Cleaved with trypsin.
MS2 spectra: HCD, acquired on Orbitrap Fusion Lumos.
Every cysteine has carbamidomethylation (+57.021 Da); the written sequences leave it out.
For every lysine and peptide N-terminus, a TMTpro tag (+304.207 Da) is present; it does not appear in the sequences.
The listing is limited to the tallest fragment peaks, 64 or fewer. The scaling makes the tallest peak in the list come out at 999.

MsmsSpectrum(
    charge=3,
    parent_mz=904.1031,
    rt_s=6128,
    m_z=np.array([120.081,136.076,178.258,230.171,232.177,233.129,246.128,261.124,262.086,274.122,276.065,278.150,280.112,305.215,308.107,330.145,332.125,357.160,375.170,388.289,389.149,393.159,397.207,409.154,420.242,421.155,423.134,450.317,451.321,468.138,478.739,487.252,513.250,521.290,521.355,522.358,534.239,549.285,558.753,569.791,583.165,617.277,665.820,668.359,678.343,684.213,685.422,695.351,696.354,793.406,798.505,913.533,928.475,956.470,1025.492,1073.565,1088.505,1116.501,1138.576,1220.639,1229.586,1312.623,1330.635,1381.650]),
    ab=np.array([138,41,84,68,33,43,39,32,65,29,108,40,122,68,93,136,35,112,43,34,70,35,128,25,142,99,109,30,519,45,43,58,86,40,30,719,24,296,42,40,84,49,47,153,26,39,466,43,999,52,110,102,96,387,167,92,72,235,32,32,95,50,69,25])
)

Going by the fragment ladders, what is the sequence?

The precursor at m/z 904.1031 with charge 3+ has a neutral mass of 2709.287 Da.

y ladder as read from the C-terminus, with water plus a proton (19.018) as the base:
y1 451.321: +432.303 = K(+304.21)
y2 522.358: +71.037 = A
y3 685.422: +163.064 = Y
y4 798.505: +113.083 = L/I
y5 913.533: +115.028 = D
y6 1073.565: +160.032 = C(+57.02)
y7 1220.639: +147.074 = F
MH+ exceeds the last y ion by 1489.66, corresponding to a gap that this step does not resolve

b ladder from the N-terminus, baseline proton = 1.007:
b1 420.242: +419.235 = D with the terminal +304.21
b2 549.285: +129.043 = E
b3 696.354: +147.069 = F
b4 793.406: +97.052 = P
b5 956.470: +163.064 = Y
b6 1116.501: +160.031 = C(+57.02)
b7 1229.586: +113.085 = L/I
b8 1330.635: +101.049 = T

From b 1330.635, y 1220.639 and the neutral mass: 160.03 = C(+57.02)

The match is DEFPYCLTCFCDLYAK (calculated mass 2709.277 Da). The ladders do not distinguish L from I.

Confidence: secure
Peak labels:
- 120.08: immonium F
- 136.08: immonium Y
- 233.13: int PY-CO
- 246.13: int CL-CO
- 261.12: int PY
- 262.09: int TC
- 274.12: int CL
- 276.07: int CD
- 280.11: int CF-CO
- 305.22: tag ion
- 308.11: int CF
- 357.16: int CLT-H2O
- 375.17: int CLT
- 389.15: int CDL
- 409.15: int TCF
- 420.24: b1
- 421.16: int PYC
- 423.13: int FCD
- 451.32: y1
- 468.14: int CFC
- 521.29: a2
- 522.36: y2
- 534.24: int PYCL
- 549.29: b2
- 583.17: int CFCD
- 668.36: a3
- 678.34: b3-H2O
- 685.42: y3
- 696.35: b3
- 793.41: b4
- 798.51: y4
- 913.53: y5
- 928.48: a5
- 956.47: b5
- 1073.57: y6
- 1088.51: a6
- 1116.50: b6
- 1220.64: y7
- 1229.59: b7
- 1312.62: b8-H2O
- 1330.64: b8